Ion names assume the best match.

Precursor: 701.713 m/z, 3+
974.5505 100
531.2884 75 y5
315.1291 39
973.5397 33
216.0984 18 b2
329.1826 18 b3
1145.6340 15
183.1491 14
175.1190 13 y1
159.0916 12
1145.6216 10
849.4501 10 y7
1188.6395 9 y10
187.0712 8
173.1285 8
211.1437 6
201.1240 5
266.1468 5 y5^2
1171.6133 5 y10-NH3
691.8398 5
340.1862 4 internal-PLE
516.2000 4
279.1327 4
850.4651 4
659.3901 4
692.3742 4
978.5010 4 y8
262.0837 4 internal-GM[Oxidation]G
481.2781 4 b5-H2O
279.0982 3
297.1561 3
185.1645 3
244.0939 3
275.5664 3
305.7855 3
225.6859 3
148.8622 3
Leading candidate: TNLIGM[Oxidation]GVLPLEFK[Carbamyl]PGTTR (prob. 35%); alternatively anything else (prob. 65%)
Measured neutral mass: 2102.117 Da

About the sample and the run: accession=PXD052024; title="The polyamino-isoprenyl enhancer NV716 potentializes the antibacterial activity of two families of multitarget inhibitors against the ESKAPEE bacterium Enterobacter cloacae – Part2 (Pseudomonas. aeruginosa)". Species of origin: Pseudomonas aeruginosa BWHPSA046. The sample: strain: PAO1; material: total cell lysate; extract: streptavidin enrichment of desthiobiotin-clicked proteins. Protease used: trypsin. Acquisition was done on Q Exactive Plus. The peak lists were processed by MaxQuant, which moves fragments of known charge to their 1+ m/z.